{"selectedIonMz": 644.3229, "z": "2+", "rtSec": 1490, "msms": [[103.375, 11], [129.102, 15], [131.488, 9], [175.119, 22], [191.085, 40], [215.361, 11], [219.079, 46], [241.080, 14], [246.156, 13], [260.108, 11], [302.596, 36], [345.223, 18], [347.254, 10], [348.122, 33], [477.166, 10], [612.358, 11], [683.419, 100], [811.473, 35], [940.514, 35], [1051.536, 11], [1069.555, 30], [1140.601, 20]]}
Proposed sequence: M[Oxidation]AEEQPLQVAR 99%
Mods: oxidation on M1; Molecular formula: C53H90N16O19S; Theoretical neutral mass: 1286.6289 Da; Bonds covered: 8 of 10; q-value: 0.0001; Protein: 26S proteasome regulatory subunit 7 homolog (ASPBRDRAFT_168694, A0A1L9UVK0); Taxon: Aspergillus brasiliensis; Precursor neutral mass: 1286.631 Da; Residues whose order the peaks leave open: P6-Q8
What each peak is:
175.119	y1
246.156	y2
345.223	y3
683.419	y6
811.473	y7
940.514	y8
1069.555	y9
1140.601	y10
219.079	b2
348.122	b3
477.166	b4
191.085	a2

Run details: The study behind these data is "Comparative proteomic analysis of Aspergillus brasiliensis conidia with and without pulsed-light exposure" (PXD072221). Organism of origin: Aspergillus brasiliensis CBS 101740. The sample: strain: CBS 101740; material: conidia; treatment: untreated control; dose: 0 J/cm2. Protease used: trypsin. Instrument = Q Exactive HF.